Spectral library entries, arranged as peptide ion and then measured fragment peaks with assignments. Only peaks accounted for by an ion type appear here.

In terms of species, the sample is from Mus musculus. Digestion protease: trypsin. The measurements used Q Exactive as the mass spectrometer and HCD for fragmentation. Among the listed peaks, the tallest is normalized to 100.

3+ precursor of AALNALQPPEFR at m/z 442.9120
101.071	37.6 <immonium Q>
115.087	21.2 <a_2>
120.081	16.6 <immonium F>
143.082	16.8 <b_2>
158.092	6.2 <y_1-NH3>
175.119	16.5 <y_1>
186.087	6.4 <int(NA)>
195.115	3.5 <int(PP)>
228.136	11.1 <int(LN)>
299.172	25.2 <int(ALN)>
322.188	31.5 <y_2>
323.170	26.6 <y_5^2>
370.206	14.8 <b_4>
413.247	5.3 <a_5>
424.217	12.6 <b_5-NH3>
441.247	30.2 <b_5>
548.282	54.1 <y_4>
554.331	3.9 <b_6>
628.306	6.3 <y_5-NH3>
645.336	100.0 <y_5>
756.366	20.6 <y_6-NH3>
773.390	13.3 <y_6>
Estimated confidence: 99%

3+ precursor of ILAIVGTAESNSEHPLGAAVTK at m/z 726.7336
157.133	9.7 <int(LA-CO)>
185.129	24.9 <int(LA)>
185.166	10.3 <int(IV-CO)>
199.180	65.8 <a_2>
201.124	28.5 <y_4-NH3^2>
213.160	7.1 <int(IV)>
227.175	66.4 <b_2>
248.160	27.3 <y_2>
284.198	6.2 <int(AIV)>
298.213	100.0 <b_3>
347.230	6.0 <y_3>
383.302	17.9 <a_4>
397.281	29.6 <int(LAIV)>
411.295	8.6 <b_4>
418.267	9.9 <y_4>
546.323	8.7 <y_6>
647.328	59.2 <y_13-NH3^2>
655.843	7.9 <y_13^2>
720.360	19.0 <y_14^2>
755.878	22.1 <y_15^2>
756.467	50.9 <y_8>
806.404	10.3 <y_16^2>
825.902	19.0 <y_17-H2O^2>
834.912	83.8 <y_17^2>
875.440	7.9 <y_18-H2O^2>
875.932	9.9 <y_18-NH3^2>
884.448	47.0 <y_18^2>
893.523	25.9 <y_9>
976.510	7.4 <y_20^2>
1310.671	22.5 <y_13>
Estimated confidence: 99%

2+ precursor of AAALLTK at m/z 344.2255
74.061	3.9 <immonium T>
84.082	19.0 <immonium K-NH3>
86.097	48.4 <immonium L/I>
115.087	100.0 <a_2>
129.103	27.3 <y_1-H2O>
130.087	11.1 <y_1-NH3>
143.082	63.6 <b_2>
147.113	22.8 <y_1>
157.134	11.8 <int(AL-CO)>
185.129	13.3 <int(AL)>
187.145	3.2 <int(LT-CO)>
197.129	2.4 <int(LT-H2O)>
199.181	2.5 <int(LL-CO)>
214.120	9.6 <b_3>
215.140	6.3 <int(LT)>
227.176	2.9 <int(LL)>
230.151	6.5 <y_2-H2O>
248.161	36.6 <y_2>
256.166	7.4 <int(AAL)>
298.213	5.3 <int(ALL)>
361.245	21.3 <y_3>
399.262	3.1 <int(ALLT)>
474.329	12.4 <y_4>
527.357	2.4 <y_5-H2O>
545.367	29.9 <y_5>
616.403	8.6 <y_6>
Estimated confidence: 99%